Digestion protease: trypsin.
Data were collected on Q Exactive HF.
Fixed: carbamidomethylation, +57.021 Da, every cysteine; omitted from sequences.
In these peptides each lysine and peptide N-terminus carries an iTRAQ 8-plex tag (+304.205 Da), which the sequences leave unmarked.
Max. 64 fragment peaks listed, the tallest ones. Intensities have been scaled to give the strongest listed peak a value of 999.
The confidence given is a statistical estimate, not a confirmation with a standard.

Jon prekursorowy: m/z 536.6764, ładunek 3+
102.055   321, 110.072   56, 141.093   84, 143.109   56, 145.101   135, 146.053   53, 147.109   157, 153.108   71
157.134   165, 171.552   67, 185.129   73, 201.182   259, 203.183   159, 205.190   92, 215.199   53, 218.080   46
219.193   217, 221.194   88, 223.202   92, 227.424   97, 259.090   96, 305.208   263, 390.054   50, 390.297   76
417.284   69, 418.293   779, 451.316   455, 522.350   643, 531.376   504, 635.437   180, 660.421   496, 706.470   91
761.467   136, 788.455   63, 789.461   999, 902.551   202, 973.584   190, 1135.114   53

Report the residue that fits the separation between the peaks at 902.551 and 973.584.
Gap 71.033: alanine (A), residue mass 71.037.

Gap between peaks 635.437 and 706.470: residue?
They sit 71.033 apart, and that matches alanine (A) (residue mass 71.037).

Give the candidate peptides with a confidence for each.
LIEELAIAK 99%

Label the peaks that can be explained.
451.316	y1+
522.350	y2+
635.437	y3+
706.470	y4+
418.293	b1+
531.376	b2+
660.421	b3+
789.461	b4+
902.551	b5+
973.584	b6+
390.297	a1+
761.467	a4+
157.134	int(LA-CO)
185.129	int(LA)
259.090	int(EE)
102.055	Imm-E

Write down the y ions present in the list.
y1, y2, y3 and y4.